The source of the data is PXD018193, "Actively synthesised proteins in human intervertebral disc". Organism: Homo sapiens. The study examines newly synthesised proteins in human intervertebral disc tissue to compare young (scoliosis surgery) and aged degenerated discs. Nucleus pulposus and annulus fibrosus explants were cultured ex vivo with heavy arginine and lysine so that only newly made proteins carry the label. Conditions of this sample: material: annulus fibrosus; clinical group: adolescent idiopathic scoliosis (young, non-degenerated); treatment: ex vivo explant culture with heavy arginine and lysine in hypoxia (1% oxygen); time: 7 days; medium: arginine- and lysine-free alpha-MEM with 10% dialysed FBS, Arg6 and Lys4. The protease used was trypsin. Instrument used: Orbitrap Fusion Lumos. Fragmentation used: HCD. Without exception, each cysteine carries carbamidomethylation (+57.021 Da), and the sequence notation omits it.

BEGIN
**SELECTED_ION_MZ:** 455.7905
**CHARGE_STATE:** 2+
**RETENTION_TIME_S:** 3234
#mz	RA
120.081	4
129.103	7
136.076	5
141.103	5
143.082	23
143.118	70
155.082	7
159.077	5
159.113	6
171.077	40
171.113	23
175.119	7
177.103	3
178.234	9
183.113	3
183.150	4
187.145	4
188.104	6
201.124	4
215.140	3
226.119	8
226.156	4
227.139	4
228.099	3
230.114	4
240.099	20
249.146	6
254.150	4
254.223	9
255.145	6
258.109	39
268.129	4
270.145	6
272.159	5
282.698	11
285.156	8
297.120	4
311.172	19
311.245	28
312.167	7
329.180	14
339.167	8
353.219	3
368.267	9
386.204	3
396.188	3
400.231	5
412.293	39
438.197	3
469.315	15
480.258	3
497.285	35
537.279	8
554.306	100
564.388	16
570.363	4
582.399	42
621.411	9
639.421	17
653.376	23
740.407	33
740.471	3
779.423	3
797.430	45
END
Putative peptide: GLTGIK(+4)GEK(+4) 0.75 / something unlisted 0.25
Peak annotations: a2 at 143.118, b2 at 171.113, y4-18(2+) at 226.156, b3-18 at 254.150, b3 at 272.159, y5-18(2+) at 282.698, b4-18 at 311.172, b4 at 329.180, y4 at 469.315, y5-18 at 564.388, y5 at 582.399, y6-18 at 621.411, y6 at 639.421, y7 at 740.471